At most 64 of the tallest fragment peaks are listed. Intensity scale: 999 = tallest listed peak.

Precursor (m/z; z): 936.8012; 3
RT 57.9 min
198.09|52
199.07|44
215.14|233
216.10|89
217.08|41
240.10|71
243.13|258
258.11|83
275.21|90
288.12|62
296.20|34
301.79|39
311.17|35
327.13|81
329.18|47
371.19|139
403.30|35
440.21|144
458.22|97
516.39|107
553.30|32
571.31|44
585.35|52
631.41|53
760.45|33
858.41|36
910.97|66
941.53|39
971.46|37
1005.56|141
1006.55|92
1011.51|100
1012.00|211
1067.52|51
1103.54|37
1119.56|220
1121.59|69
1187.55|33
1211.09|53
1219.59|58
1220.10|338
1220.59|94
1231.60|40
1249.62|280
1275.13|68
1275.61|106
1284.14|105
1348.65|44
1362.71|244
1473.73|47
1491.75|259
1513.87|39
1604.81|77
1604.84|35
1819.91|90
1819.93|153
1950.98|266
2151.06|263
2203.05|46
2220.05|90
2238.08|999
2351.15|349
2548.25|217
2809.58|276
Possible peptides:
#1 IEQSLSEAMSQLEIEDSSAEDLKKK (99%)
Modifications: none; Elemental formula: C117H198N30O47S; Theoretical neutral mass: 2807.3746 Da; Share of listed intensity explained: 75%; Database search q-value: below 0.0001; Residues the ladder does not order: I1-E2, S10-Q11, E15-D16, S17-A19
What each peak is:
* 198.09 = QS-H2O internal
* 199.07 = SE-H2O internal
* 215.14 = a2
* 216.10 = QS internal
* 217.08 = SE internal
* 240.10 = EQ-H2O internal
* 243.13 = b2
* 258.11 = EQ internal
* 275.21 = y2
* 288.12 = SEA internal
* 311.17 = QSL-H2O internal
* 329.18 = QSL internal
* 371.19 = b3
* 403.30 = y3
* 440.21 = b4-H2O
* 458.22 = b4
* 516.39 = y4
* 553.30 = b5-H2O
* 571.31 = b5
* 631.41 = y5
* 760.45 = y6
* 858.41 = b8
* 971.46 = b9-H2O
* 1005.56 = y9
* 1011.51 = y18++
* 1067.52 = y19-NH3++
* 1103.54 = y10-NH3
* 1119.56 = y20++
* 1211.09 = y22-NH3++
* 1219.59 = y22++
* 1231.60 = y11-H2O
* 1249.62 = y11
* 1275.13 = y23-NH3++
* 1362.71 = y12
* 1473.73 = y13-H2O
* 1491.75 = y13
* 1604.84 = y14
* 1819.93 = y16
* 1950.98 = y17
* 2151.06 = y19
* 2220.05 = y20-H2O
* 2238.08 = y20
* 2351.15 = y21
* 2548.25 = y23-H2O

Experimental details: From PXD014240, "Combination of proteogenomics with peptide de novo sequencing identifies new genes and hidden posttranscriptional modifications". This sample is of Sordaria macrospora origin. Sample conditions: strain: R19027 (wild type); genotype: wild type; genome: PRJNA391581; material: mycelium; time: 7 days; medium: BMM liquid medium; method: trypsin digestion, pH 8. The peptides come from proteins digested with trypsin.